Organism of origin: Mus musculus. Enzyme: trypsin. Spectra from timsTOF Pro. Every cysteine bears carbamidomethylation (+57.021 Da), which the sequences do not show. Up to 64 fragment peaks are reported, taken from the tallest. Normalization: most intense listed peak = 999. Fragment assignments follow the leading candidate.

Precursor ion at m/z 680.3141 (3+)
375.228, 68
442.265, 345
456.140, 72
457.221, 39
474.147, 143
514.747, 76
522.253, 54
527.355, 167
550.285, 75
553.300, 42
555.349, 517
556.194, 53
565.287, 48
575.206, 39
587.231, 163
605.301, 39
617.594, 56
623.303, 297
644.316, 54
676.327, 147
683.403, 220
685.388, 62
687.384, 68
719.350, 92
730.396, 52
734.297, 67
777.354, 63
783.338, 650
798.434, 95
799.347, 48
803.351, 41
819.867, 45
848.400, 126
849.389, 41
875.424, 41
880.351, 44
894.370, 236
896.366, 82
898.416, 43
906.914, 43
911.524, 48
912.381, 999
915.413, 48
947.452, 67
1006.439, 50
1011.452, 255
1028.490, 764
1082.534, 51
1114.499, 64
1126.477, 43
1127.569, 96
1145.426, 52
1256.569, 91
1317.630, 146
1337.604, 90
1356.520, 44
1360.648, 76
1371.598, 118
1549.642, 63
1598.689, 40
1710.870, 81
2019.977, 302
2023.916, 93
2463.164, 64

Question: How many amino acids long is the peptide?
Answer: Residues: 17.

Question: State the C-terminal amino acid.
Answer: Lysine [K].

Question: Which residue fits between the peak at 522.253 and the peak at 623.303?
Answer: The gap is 101.050, which matches threonine (T), residue mass 101.048.

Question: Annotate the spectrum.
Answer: 375.228 [y3] | 522.253 [y4] | 623.303 [y5] | 783.338 [y6] | 912.381 [y7] | 1011.452 [y8] | 1126.477 [y9] | 1356.520 [y11] | 799.347 [y13++] | 898.416 [y15++] | 442.265 [b4] | 555.349 [b5] | 683.403 [b6] | 798.434 [b7] | 1028.490 [b9] | 514.747 [b9++] | 1127.569 [b10] | 605.301 [y5-H2O] | 894.370 [y7-H2O] | 947.452 [y8-CH4SO] | 734.297 [y12-NH3++] | 527.355 [a5] | 474.147 [int QDDD]

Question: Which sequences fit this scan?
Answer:
  KDVVIQDDDVECTM(ox)VEK - confident, 99%

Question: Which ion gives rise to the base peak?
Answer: The annotation at m/z 912.381 is y7, which stands for the last 7 residues (ECTMVEK), charge 1+.

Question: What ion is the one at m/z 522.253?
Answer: m/z 522.253 is identified as y4, representing the last 4 residues (MVEK), charge 1+.

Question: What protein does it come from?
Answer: Protein kinase C alpha type (Prkca, P20444), residues 372 to 388; the same sequence is also encoded elsewhere (other genes: 1).